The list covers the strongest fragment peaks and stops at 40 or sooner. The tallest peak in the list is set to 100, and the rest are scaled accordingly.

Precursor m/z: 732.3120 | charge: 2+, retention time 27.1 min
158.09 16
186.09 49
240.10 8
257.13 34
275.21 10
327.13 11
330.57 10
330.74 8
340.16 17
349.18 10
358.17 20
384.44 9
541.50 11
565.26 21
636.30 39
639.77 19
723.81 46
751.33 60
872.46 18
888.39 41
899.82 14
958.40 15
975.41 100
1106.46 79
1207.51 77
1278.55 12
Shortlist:
* NAATMSHDASESSR (confidence 99%)
PTMs: none
Formula: C55H90N20O25S
Precursor error: -0.8 ppm
Share of listed intensity explained: 86%
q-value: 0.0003
Observed mass: 1462.609 Da
Order not shown by the fragments: N1-A2, S10-E11, S12-R14
Labelled peaks: {"975.41": "y9", "1106.46": "y10", "1207.51": "y11", "751.33": "y7", "186.09": "b2", "723.81": "parent-NH3 2+", "888.39": "y8", "636.30": "y6", "257.13": "b3", "565.26": "y5", "358.17": "b4", "639.77": "y12 2+", "340.16": "b4-H2O", "158.09": "a2", "1278.55": "y12", "349.18": "y3", "240.10": "b3-NH3"}

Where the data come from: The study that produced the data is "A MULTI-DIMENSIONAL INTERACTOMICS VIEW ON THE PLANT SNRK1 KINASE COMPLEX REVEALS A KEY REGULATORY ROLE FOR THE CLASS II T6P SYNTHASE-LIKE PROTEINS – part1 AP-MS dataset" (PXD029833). The sample was obtained from Arabidopsis thaliana. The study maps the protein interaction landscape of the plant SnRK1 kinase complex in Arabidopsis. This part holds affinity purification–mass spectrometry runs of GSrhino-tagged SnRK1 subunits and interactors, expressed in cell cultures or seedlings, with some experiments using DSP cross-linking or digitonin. Enzymatic digestion was performed using trypsin.